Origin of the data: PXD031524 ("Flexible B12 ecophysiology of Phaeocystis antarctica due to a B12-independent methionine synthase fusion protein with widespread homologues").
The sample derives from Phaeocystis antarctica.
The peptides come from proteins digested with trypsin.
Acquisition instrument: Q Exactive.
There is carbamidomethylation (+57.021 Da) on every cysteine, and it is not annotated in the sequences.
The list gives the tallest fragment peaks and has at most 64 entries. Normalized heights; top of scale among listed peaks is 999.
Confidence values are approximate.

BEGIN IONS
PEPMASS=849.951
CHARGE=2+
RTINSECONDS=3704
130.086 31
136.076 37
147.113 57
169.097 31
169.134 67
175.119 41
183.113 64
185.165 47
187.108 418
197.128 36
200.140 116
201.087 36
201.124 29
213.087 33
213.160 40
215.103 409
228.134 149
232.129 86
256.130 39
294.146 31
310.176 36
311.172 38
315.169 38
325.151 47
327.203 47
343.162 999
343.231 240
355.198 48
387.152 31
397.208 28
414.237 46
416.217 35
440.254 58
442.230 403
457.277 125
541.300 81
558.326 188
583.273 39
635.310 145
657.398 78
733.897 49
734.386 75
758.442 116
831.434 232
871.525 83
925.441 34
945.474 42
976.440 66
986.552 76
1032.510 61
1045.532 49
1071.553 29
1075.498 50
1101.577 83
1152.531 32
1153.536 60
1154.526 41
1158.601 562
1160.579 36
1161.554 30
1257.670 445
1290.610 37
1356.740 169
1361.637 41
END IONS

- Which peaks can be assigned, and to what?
  y1 147.113; y3 343.231; y4 457.277; y5 558.326; y6 657.398; y7 758.442; y8 871.525; y9 986.552; y10 1101.577; y11 1158.601; y12 1257.670; y13 1356.740; b2 215.103; b3 343.162; b4 442.230; b5 541.300; y1-NH3 130.086; y4-NH3 440.254; y14-H2O^2 733.897; y14-NH3^2 734.386; b3-H2O 325.151; a2 187.108; a3 315.169; a4 414.237; int PV-CO 169.134; int TV-H2O 183.113; int PV 197.128; int VQ-CO 200.140; int TV 201.124; int VQ 228.134; int NPV 311.172; int VQV 327.203; int VGDD 387.152; int TVTN 416.217

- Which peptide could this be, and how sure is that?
  DVQVVGDDLTVTNPVK - high

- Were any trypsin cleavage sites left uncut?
  Zero missed sites.

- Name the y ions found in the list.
  y1, y3, y4, y5, y6, y7, y8, y9, y10, y11, y12 and y13.

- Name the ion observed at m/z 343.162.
  m/z 343.162 is assigned as b3, that is, the first 3 residues (DVQ), charge 1+.